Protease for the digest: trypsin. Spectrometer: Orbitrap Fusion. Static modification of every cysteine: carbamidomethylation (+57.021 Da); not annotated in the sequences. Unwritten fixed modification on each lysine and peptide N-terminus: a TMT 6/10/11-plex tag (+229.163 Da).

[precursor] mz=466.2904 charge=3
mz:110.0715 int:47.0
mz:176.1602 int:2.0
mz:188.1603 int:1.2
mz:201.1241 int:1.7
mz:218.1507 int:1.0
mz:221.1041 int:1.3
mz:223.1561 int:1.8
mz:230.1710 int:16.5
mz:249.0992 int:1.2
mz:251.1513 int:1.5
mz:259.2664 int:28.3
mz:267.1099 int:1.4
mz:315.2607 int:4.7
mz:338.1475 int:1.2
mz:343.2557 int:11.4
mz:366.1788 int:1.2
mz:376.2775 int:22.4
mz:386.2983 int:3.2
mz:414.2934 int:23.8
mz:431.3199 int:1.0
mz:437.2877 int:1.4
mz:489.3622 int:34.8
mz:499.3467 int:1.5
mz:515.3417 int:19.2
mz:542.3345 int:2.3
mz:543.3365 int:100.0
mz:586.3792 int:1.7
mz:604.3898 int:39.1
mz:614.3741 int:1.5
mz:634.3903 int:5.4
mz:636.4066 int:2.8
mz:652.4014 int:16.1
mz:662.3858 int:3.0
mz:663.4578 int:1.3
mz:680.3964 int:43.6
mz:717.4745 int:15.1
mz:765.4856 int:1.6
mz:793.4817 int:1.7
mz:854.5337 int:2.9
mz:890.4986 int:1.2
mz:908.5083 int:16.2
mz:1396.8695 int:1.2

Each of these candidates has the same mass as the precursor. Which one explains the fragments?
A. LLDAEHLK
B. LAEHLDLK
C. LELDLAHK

The answer is B.

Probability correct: 0.99
Labelled peaks: 110.0715 is immonium H, 223.1561 is HL-CO internal, 230.1710 is tag ion, 249.0992 is EH-H2O internal, 251.1513 is HL internal, 267.1099 is EH internal, 315.2607 is a1, 338.1475 is AEH internal, 343.2557 is b1, 366.1788 is HLD internal, 376.2775 is y1, 386.2983 is a2, 414.2934 is b2, 489.3622 is y2, 515.3417 is a3, 543.3365 is b3, 586.3792 is y3-H2O, 604.3898 is y3, 652.4014 is a4, 662.3858 is b4-H2O, 680.3964 is b4, 717.4745 is y4, 765.4856 is a5, 793.4817 is b5, 854.5337 is y5, 890.4986 is b6-H2O, 908.5083 is b6, 1396.8695 is precursor